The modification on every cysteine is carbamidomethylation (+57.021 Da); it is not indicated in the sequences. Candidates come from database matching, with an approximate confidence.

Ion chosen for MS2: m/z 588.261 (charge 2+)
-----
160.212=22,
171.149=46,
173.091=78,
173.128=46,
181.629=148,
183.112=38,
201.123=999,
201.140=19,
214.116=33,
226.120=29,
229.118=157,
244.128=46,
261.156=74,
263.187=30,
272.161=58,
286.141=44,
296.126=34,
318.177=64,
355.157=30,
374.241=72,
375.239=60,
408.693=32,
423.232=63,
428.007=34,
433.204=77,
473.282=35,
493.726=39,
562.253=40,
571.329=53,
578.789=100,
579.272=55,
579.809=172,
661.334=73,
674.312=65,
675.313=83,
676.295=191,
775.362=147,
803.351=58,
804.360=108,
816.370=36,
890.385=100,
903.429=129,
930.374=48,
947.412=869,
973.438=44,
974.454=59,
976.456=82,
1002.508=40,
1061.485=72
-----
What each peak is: 261.16 y2 +NK, 318.18 y3 +G, 433.20 y4 +D, 562.25 y5 +E, 676.30 y6 +N, 775.36 y7 +V, 890.39 y8 +D, 947.41 y9 +G, 229.12 b2 +DI, 286.14 b3 +G, 244.13 y2-NH3, 930.37 y9-NH3, 201.12 a2
Best hit: DIGDVNEDGNK, near certain
Modified residues: none; Molecular formula: C46H74N14O22; Theoretical neutral mass: 1174.5102 Da; Share of listed intensity explained: 57%; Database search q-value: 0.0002; Precursor neutral mass: 1174.507 Da

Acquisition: Sample origin: Saccharomyces cerevisiae. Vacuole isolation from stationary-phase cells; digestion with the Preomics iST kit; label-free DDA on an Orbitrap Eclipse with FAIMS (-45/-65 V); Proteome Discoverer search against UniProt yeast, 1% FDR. Conditions of this sample: strain: BY4741; material: isolated vacuoles; genotype: wild type; time: stationary phase. Proteins were cut into peptides with trypsin. Note that the data were acquired on Orbitrap Eclipse with HCD fragmentation.